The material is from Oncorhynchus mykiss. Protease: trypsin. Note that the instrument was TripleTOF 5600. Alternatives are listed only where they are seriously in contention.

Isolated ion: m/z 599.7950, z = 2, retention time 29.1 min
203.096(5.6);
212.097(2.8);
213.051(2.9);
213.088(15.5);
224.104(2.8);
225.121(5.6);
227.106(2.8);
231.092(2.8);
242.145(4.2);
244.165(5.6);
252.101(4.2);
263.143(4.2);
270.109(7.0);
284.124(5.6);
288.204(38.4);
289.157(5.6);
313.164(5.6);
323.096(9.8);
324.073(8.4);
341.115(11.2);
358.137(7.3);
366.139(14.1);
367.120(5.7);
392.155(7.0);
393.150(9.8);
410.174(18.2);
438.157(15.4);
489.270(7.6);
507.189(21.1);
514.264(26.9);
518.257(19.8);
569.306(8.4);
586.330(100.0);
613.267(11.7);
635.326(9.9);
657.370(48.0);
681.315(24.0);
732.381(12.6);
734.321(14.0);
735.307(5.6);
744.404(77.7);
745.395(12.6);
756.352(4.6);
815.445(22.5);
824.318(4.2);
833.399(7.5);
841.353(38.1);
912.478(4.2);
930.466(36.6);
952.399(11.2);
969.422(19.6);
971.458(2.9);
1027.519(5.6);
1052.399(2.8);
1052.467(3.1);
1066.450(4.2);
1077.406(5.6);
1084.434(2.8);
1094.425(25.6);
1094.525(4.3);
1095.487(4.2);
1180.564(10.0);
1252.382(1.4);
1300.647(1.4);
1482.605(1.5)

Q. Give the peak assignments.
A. 213.088 int. PD; 252.101 b3-NH3; 270.109 int. GPD; 284.124 int. PDA; 289.157 y3; 366.139 b4-H2O; 367.120 b4-NH3; 438.157 b5-NH3; 489.270 y5; 514.264 y11^2; 569.306 y6-NH3; 586.330 y6; 613.267 b7; 657.370 y7; 744.404 y8; 815.445 y9; 930.466 y10; 1027.519 y11

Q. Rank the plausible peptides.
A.
  NGPDASAPSLGGR | 0.99

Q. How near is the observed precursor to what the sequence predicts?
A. Using the theoretical m/z of 599.7942, one obtains an error of +1.4 ppm.

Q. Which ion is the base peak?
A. For m/z 586.330, the assignment is y6: the last 6 residues (PSLGGR), charge 1+.

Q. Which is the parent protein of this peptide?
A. Cubilin (A0A8C7RGC3), residues 2090 to 2102 (not unique: other genes encoding it, 4).

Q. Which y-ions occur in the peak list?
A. y3, y5, y6, y7, y8, y9, y10 and y11.